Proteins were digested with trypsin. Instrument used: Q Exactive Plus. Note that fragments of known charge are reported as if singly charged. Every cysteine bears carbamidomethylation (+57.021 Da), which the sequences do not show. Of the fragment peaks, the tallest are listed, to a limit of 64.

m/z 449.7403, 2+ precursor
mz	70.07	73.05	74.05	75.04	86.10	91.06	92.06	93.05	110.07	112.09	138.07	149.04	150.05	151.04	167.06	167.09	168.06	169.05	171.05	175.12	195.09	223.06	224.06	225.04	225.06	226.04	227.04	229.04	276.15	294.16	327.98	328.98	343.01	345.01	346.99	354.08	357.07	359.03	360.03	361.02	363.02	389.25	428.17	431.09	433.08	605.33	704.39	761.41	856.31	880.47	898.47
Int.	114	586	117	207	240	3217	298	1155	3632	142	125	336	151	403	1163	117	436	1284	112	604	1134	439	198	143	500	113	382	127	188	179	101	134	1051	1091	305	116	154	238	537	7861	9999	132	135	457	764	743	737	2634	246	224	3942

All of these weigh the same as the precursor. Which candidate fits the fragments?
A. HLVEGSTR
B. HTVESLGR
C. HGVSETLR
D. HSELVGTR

Answer: C

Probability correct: 99%
Labelled peaks:
898.47  precursor
110.07  immonium H
761.41  y7
195.09  b2
605.33  y5
704.39  y6
175.12  y1
86.10  immonium L/I
276.15  b3-H2O
294.16  b3
112.09  immonium R-NH3
389.25  y3
167.09  a2